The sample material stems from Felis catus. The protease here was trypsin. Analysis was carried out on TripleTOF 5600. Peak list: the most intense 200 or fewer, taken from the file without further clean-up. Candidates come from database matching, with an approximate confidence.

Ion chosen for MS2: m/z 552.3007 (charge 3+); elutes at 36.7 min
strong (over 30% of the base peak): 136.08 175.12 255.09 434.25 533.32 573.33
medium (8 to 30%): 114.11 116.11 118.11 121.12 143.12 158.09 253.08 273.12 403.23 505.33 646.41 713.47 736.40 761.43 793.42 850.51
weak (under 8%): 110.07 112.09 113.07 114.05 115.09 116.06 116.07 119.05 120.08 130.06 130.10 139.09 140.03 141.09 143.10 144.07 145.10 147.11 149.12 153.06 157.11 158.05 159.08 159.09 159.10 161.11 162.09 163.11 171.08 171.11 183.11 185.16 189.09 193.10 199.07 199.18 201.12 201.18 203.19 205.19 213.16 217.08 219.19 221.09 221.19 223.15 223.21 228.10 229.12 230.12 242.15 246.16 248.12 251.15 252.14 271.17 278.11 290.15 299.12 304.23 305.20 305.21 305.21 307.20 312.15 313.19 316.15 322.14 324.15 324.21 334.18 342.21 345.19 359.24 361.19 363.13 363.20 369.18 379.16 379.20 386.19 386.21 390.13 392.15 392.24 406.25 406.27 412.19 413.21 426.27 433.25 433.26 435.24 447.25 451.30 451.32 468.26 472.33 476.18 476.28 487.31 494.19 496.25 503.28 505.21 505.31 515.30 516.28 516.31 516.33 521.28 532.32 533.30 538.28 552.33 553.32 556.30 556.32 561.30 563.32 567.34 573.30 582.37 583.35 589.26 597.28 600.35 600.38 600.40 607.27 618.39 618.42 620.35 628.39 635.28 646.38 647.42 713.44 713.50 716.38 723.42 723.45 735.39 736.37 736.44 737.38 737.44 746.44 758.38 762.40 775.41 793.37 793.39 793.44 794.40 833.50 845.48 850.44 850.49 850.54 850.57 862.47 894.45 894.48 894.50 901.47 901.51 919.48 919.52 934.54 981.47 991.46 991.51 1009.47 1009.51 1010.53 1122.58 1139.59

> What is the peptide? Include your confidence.
(+304.21)-EVIDTGYGILDR (confident)

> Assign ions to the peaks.
112.09 (Imm-R-NH3); 114.11 (reporter); 116.11 (reporter); 118.11 (reporter); 121.12 (reporter); 136.08 (Imm-Y); 143.12 (int(GI-CO)); 158.09 (y1-NH3); 159.08 (int(TG)); 171.11 (int(GI)); 175.12 (y1); 185.16 (int(VI-CO)); 189.09 (int(DT-CO)); 193.10 (int(GY-CO)); 199.07 (int(DT-H2O)); 201.12 (int(ID-CO)); 213.16 (int(VI)); 217.08 (int(DT)); 221.09 (int(GY)); 229.12 (int(ID)); 273.12 (y2-NH3); 278.11 (int(GYG)); 290.15 (y2); 305.21 (intact tag); 334.18 (int(YGI)); 379.16 (int(TGYG)); 386.21 (y3-NH3); 403.23 (y3); 434.25 (b1); 496.25 (y9-H2O++); 505.33 (a2); 515.30 (b2-H2O); 516.31 (y4); 533.32 (b2); 556.30 (y5-NH3); 573.33 (y5); 618.42 (a3); 628.39 (b3-H2O); 646.41 (b3); 736.40 (y6); 761.43 (b4); 775.41 (y7-H2O); 793.42 (y7); 862.47 (b5); 894.45 (y8); 901.51 (b6-H2O); 919.52 (b6); 991.46 (y9-H2O); 1009.51 (y9); 1122.58 (y10); 1139.59 (b8)

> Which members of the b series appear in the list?
b1, b2, b3, b4, b5, b6 and b8.

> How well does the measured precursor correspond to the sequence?
Calc. m/z 552.3033, error -4.7 ppm.

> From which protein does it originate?
Protein canopy homolog 3 (CNPY3, A0ABI8AFZ5), residues 75 to 86.

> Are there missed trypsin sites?
None present.